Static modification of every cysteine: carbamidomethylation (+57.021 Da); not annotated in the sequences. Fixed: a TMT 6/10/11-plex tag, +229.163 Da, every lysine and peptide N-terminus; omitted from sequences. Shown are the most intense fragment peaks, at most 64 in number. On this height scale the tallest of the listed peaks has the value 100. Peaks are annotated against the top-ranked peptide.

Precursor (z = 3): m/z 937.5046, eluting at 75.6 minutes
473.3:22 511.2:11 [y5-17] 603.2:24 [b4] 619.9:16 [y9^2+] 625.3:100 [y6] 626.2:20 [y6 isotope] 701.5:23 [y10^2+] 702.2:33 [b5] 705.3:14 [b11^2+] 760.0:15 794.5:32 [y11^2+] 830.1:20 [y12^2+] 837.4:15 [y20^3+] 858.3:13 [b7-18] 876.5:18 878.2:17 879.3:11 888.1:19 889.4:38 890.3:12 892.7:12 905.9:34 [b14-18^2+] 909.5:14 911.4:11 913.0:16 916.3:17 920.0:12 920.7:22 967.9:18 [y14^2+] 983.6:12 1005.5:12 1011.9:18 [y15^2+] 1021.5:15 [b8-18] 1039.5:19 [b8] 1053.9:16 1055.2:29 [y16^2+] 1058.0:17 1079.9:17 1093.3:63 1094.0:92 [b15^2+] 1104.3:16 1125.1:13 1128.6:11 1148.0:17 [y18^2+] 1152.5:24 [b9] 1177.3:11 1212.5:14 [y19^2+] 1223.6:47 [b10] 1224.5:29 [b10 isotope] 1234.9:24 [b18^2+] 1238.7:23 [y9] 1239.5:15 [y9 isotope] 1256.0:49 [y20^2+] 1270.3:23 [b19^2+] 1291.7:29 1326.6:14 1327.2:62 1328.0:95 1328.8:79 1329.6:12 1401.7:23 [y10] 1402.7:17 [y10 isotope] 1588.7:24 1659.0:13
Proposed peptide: ASQSVSSYLAWYQQKPGQAPR
Confidence: 0.99
Competing matches: -
PTMs: only the fixed ones | Theoretical neutral mass: 2809.4917 Da | Explained intensity: 52% | Cleavages seen: 15 of 20 | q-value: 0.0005

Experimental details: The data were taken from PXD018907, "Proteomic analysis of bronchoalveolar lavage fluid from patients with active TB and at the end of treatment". The analysed material came from Homo sapiens. Sample conditions: material: bronchoalveolar lavage fluid supernatant; mixed groups: active TB pretreatment and end of treatment in one TMT set; extract: albumin and IgG depleted, C18 StageTip fractionated peptides; fraction: fraction 9. Protein digestion was performed with trypsin. Fragmentation was carried out by CID, with Orbitrap Fusion Lumos as the instrument. Fragment tolerance: 0.5 m/z.